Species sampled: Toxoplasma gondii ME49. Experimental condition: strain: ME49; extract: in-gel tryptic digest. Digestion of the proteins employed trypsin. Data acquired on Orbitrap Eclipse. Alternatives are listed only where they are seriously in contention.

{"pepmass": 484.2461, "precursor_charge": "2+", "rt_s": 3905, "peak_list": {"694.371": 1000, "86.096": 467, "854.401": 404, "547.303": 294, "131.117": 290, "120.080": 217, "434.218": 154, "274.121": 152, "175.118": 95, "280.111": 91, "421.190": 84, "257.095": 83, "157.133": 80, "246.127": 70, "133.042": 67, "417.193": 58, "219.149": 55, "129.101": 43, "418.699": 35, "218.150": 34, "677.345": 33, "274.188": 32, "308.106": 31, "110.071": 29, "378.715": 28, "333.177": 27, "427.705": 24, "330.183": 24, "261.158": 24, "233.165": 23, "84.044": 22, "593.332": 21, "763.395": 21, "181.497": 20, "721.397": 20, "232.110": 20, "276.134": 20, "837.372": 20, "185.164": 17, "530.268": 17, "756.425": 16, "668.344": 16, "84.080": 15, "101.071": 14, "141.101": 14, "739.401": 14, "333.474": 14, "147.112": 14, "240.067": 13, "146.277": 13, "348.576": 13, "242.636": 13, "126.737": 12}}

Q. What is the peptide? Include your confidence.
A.
- LC(cam)FLC(cam)VR | 99%

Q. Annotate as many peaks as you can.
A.
- y1+, 175.118
- y2+, 274.188
- y3+, 434.218
- y4+, 547.303
- y5+, 694.371
- y6+, 854.401
- y6++, 427.705
- b2+, 274.121
- b3+, 421.190
- y3-NH3+, 417.193
- y5-NH3+, 677.345
- y6-NH3+, 837.372
- a2+, 246.127
- FL-CO internal, 233.165
- FL internal, 261.158
- C(cam)F-CO internal, 280.111
- C(cam)F internal, 308.106
- imm L/I, 86.096
- imm F, 120.080
- imm C(cam), 133.042

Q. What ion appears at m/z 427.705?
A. The peak at m/z 427.705 belongs to y6++, i.e. the last 6 residues (CFLCVR), charge 2+.

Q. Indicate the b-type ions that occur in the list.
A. b2 and b3.